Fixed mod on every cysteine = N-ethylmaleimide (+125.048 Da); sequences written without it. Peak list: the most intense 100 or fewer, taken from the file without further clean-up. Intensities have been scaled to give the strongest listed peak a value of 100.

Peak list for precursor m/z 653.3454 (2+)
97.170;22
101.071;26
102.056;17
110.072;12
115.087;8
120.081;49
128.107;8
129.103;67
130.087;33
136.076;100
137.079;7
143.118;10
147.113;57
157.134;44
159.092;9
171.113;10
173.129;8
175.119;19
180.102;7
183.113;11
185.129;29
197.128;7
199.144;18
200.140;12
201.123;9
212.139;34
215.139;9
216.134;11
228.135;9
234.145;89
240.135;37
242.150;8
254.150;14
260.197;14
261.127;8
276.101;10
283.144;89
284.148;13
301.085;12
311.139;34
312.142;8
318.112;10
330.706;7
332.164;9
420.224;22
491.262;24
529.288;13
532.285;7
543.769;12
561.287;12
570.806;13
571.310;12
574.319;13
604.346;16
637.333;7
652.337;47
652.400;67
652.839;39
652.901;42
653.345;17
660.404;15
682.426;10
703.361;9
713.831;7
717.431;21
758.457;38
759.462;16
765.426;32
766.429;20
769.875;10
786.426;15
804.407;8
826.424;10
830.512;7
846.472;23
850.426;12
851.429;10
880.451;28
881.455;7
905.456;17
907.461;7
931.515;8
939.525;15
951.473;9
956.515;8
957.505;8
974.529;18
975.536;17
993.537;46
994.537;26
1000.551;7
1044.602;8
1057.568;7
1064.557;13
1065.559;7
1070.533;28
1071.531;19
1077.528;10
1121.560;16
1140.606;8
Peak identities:
| m/z | ion |
|---|---|
| 147.11 | y1 |
| 234.15 | y2 |
| 420.22 | y3 |
| 491.26 | y4 |
| 604.35 | y5 |
| 717.43 | y6 |
| 846.47 | y7 |
| 974.53 | y8 |
| 1121.56 | y9 |
| 561.29 | y9 2+ |
| 185.13 | b2 |
| 332.16 | b3 |
| 129.10 | y1-H2O |
| 130.09 | y1-NH3 |
| 216.13 | y2-H2O |
| 956.52 | y8-H2O |
| 957.51 | y8-NH3 |
| 1057.57 | y9-CH4SO |
| 529.29 | y9-CH4SO 2+ |
| 157.13 | a2 |
| 653.35 | prec 2+ |
| 101.07 | imm Q |
| 102.06 | imm E |
| 159.09 | imm W |
| 975.54 | y8 isotope |
Assignment: ALM(ox)QELLAWSK (0.99)
Chemical formula: C59H96N14O17S
Error: -2.8 ppm
Explained intensity: 31%
Backbone bonds with an ion: 9 of 10
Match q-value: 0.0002
Observed mass: 1304.676 Da
Likely also present: KAQLQIEQLTTELANEK (3+), giving b2 200.14, y5 574.32, b6 682.43, y6 703.36, y7 804.41, y8 905.46, b8 939.53

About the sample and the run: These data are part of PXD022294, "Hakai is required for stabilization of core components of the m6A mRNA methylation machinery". Organism: Drosophila melanogaster. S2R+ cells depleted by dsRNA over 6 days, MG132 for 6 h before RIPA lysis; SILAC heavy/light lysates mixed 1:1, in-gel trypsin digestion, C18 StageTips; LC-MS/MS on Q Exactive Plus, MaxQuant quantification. The sample: strain: S2R+; material: cells; genotype: control knockdown (lacZ dsRNA). The protease used was trypsin. The spectra come from Q Exactive Plus, and fragmentation was by HCD.